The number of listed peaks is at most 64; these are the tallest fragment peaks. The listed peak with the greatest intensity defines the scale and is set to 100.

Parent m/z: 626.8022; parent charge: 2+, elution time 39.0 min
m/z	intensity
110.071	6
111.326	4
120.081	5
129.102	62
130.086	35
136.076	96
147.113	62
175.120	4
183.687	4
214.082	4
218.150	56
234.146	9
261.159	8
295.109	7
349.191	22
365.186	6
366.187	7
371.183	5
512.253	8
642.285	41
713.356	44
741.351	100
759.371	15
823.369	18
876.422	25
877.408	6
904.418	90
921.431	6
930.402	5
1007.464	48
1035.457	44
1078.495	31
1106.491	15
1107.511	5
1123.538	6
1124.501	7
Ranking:
1. [Acetyl]-AREENVYMAK (very high, 99%)
Mods: acetylation on the N-terminus
Elemental formula: C53H85N15O18S
Precursor mass error: -1.5 ppm
Share of listed intensity explained: 86%
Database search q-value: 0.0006
Peak annotations: y1 (147.113) | y2 (218.150) | y3 (349.191) | y4 (512.253) | b5 (642.285) | b6 (741.351) | b6 2+ (371.183) | b7 (904.418) | b8 (1035.457) | b9 (1106.491) | y1-H2O (129.102) | y1-NH3 (130.086) | a6 (713.356) | a7 (876.422) | a8 (1007.464) | a9 (1078.495) | int(YM) (295.109) | Imm-Y (136.076)

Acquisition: Material from Solanum lycopersicum was analysed. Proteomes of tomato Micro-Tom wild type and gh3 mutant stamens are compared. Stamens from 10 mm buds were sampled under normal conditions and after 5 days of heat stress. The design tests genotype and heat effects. Conditions of this sample: strain: Micro-Tom; material: stamens from 10 mm floral buds. The digesting enzyme was trypsin. Data acquired on Q Exactive.